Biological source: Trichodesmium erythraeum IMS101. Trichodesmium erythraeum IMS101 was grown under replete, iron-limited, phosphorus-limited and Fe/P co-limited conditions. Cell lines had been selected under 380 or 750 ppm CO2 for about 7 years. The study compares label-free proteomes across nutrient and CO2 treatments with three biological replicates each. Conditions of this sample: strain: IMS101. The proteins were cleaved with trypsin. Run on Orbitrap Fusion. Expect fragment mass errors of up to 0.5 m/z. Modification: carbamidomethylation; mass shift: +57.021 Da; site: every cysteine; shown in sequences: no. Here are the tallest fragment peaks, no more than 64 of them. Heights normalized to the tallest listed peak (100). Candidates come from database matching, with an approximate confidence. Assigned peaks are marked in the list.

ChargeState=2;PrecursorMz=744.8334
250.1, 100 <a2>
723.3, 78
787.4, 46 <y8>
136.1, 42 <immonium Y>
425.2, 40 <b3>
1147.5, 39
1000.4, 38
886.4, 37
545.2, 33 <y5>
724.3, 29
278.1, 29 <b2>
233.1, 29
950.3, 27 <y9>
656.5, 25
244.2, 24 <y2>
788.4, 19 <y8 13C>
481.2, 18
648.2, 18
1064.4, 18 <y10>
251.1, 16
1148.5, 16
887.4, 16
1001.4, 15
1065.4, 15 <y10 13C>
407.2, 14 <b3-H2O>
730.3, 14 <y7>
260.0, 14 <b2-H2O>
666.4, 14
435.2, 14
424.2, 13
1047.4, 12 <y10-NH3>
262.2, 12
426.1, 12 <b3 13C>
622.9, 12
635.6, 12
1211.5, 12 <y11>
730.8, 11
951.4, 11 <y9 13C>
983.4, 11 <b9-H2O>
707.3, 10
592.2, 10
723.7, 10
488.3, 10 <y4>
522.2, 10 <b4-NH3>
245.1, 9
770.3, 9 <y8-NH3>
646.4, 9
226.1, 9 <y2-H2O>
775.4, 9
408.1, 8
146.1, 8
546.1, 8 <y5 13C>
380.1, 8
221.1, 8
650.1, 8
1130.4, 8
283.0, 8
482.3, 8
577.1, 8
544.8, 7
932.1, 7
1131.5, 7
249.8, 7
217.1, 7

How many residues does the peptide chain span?
It contains 13 residues.

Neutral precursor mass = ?
By the relation M = (m/z − 1.00728) × 2, M is 1487.652 Da.

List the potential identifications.
NYFNYGGQGPM(ox)PK
Confidence: 99%

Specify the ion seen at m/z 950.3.
The signal at m/z 950.3 corresponds to y9, namely the last 9 residues (YGGQGPMPK), charge 1+.